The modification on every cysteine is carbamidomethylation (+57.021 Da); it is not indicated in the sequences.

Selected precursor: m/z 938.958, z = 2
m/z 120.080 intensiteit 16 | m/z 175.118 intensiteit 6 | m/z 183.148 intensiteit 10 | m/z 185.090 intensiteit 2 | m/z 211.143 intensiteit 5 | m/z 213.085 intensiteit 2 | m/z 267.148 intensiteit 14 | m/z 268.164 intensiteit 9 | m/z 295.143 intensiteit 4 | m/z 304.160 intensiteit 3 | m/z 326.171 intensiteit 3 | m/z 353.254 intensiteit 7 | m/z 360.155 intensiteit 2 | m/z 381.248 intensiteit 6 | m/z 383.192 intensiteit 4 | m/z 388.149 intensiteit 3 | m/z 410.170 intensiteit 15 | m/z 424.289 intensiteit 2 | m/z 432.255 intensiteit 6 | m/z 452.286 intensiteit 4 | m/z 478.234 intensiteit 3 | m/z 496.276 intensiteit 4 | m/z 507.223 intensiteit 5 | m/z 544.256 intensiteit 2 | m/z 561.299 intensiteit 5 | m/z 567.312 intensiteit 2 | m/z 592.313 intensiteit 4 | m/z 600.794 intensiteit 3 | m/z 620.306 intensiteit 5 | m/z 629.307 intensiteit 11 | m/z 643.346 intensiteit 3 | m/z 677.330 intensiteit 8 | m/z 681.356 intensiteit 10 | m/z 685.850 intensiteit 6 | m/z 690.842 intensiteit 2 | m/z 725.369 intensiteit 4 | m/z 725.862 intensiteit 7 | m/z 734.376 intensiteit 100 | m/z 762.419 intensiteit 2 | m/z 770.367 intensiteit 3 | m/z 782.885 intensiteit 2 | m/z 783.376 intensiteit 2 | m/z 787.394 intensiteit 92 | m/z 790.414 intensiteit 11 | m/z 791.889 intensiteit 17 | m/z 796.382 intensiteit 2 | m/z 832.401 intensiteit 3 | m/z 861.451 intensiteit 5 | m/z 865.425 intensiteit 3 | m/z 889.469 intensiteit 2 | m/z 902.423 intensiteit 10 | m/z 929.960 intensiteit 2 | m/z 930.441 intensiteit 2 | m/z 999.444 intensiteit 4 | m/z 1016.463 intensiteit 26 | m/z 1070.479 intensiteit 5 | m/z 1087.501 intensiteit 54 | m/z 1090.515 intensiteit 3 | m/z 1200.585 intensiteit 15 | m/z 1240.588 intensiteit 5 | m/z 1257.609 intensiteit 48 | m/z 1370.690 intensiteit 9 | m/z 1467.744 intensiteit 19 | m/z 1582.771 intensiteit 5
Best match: FFDPLGLANDPEEKER
ID confidence: 99%
Modified residues: none; Explained intensity: 94%; Bond coverage: 14 of 15; Organism: Pisum sativum; Measured neutral mass: 1875.901 Da
Identified fragments: imm(F) = 120.08; y1 = 175.12; PL-CO internal = 183.15; DP-CO internal = 185.09; PL internal = 211.14; DP internal = 213.09; a2 = 267.15; PLG internal = 268.16; b2 = 295.14; y2 = 304.16; DPL internal = 326.17; FDP internal = 360.16; PLGL internal = 381.25; DPLG internal = 383.19; b3 = 410.17; y3 = 432.26; PLGLA internal = 452.29; b4 = 507.22; y9(2+) = 544.26; y4 = 561.30; a5 = 592.31; y10(2+) = 600.79; b5 = 620.31; y11(2+) = 629.31; b6 = 677.33; y12(2+) = 685.85; y13-H2O(2+) = 725.37; y13-NH3(2+) = 725.86; y13(2+) = 734.38; a7 = 762.42; y6-NH3 = 770.37; y14-H2O(2+) = 782.89; y14-NH3(2+) = 783.38; y6 = 787.39; b7 = 790.41; y14(2+) = 791.89; b8 = 861.45; y15(2+) = 865.43; y7 = 902.42; parent-H2O(2+) = 929.96; parent-NH3(2+) = 930.44; y8-NH3 = 999.44; y8 = 1016.46; y9-NH3 = 1070.48; y9 = 1087.50; b10 = 1090.52; y10 = 1200.59; y11-NH3 = 1240.59; y11 = 1257.61; y12 = 1370.69; y13 = 1467.74; y14 = 1582.77

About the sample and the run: The sample derives from Lathyrus oleraceus. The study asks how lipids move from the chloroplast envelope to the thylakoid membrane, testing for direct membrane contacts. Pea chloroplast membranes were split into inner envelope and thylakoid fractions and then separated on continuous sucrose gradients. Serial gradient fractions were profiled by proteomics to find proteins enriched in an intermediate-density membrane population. Recorded for this sample: material: chloroplast membrane fraction; extract: sucrose gradient membrane fraction, in-gel tryptic digest. Proteins were cut into peptides with trypsin. Note that the instrument was Orbitrap Eclipse.